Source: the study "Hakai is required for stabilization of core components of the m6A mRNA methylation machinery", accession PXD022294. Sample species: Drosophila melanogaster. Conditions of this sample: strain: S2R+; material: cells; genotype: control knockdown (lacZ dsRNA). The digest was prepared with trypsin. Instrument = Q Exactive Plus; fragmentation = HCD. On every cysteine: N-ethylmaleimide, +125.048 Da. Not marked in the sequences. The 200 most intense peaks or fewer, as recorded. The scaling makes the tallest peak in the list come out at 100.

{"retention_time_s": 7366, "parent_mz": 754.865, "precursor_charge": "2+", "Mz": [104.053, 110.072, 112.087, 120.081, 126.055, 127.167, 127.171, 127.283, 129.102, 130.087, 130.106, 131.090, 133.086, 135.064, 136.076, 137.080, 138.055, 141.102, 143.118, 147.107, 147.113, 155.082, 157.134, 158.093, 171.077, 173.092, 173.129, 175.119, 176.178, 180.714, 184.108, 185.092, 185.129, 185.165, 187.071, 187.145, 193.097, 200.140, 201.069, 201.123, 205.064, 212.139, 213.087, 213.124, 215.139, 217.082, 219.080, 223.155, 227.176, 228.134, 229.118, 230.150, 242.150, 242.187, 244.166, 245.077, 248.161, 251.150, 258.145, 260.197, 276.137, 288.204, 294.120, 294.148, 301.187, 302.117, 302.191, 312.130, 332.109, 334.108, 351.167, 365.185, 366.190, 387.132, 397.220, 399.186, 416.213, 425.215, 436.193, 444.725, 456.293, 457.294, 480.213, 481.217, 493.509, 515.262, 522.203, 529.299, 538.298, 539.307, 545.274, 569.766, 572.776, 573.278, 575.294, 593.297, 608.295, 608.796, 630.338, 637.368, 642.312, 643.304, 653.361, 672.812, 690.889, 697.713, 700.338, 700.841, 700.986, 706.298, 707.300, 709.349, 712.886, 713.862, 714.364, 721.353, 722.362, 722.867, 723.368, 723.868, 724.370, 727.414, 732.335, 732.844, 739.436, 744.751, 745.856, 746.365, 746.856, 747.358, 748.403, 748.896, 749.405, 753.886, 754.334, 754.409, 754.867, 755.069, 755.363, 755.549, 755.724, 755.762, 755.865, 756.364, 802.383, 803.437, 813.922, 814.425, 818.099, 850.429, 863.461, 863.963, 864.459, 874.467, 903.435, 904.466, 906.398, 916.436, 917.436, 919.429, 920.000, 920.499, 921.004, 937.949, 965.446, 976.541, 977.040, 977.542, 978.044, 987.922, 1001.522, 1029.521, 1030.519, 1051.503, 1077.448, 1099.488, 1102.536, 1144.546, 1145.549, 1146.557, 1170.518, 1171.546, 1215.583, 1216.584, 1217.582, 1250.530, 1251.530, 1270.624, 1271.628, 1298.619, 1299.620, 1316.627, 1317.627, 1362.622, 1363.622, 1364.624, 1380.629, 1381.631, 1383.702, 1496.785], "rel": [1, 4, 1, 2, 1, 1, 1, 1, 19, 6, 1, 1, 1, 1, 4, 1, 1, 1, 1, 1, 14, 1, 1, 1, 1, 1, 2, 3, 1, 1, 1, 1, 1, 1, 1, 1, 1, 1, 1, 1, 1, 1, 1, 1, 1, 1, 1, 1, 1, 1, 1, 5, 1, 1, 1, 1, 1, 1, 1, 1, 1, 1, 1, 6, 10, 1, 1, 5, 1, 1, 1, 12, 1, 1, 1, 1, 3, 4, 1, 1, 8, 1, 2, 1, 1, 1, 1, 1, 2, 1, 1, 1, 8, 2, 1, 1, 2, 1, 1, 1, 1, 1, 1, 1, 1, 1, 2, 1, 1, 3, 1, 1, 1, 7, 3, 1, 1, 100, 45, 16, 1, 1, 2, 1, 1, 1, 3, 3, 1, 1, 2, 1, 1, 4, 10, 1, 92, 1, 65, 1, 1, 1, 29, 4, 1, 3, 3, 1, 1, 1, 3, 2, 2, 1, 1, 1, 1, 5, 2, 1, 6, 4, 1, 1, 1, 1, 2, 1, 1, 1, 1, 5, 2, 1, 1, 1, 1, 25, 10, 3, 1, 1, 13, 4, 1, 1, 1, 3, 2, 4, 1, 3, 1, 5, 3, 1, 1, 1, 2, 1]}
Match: CTGYRPILDAM[Oxidation]K
Certainty: 99%
Mods: oxidation on M11
Bond coverage: 7 of 11
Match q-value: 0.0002
Neutral mass: 1507.715 Da
Assignments:
- 722.867: precursor-CH4SO++
- 754.867: precursor++
- 755.363: precursor++ iso1
- 723.368: precursor-CH4SO++ iso1
- 1144.546: b9+
- 129.102: y1-H2O+
- 723.868: precursor-CH4SO++ iso2
- 147.113: y1+
- 1215.583: b10+
- 365.185: y3+
- 1145.549: b9+ iso1
- 301.187: y3-CH4SO+
- 572.776: b9++
- 294.148: y2+
- 130.087: y1-NH3+
- 1029.521: b8+
- 916.436: b7+
- 1362.622: b11+
- 230.150: y2-CH4SO+
- 1216.584: b10+ iso1
- 1298.619: b11-CH4SO+
- 136.076: Y immonium
- 706.298: b5+
- 746.365: precursor-H2O++ iso1
- 745.856: precursor-H2O++
- 1363.622: b11+ iso1
- 803.437: y7+
- 1146.557: b9+ iso2
- 416.213: y4-CH4SO+
- 480.213: y4+
- 1030.519: b8+ iso1
- 573.278: b9++ iso1
- 608.295: b10++
- 917.436: b7+ iso1
- 724.370: precursor-CH4SO++ iso3
- 1299.620: b11-CH4SO+ iso1
- 529.299: y5-CH4SO+
- 1217.582: b10+ iso2
- 1001.522: a8+
- 366.190: y3+ iso1
- 739.436: y7-CH4SO+
- 276.137: y2-H2O+
- 672.812: b11-H2O++
- 593.297: y5+
- 201.069: a1+
- 112.087: R-NH3 immonium
- 515.262: b8++
- 302.117: a2+
- 334.108: internal DAM[Oxidation]
- 707.300: b5+ iso1
- 130.106: y1-H2O+ iso1
- 1364.624: b11+ iso2
- 302.191: y3-CH4SO+ iso1
- 387.132: b3+
- 608.796: b10++ iso1
- 104.053: M immonium
- 131.090: y1-NH3+ iso1
- 137.080: Y immonium iso1
- 481.217: y4+ iso1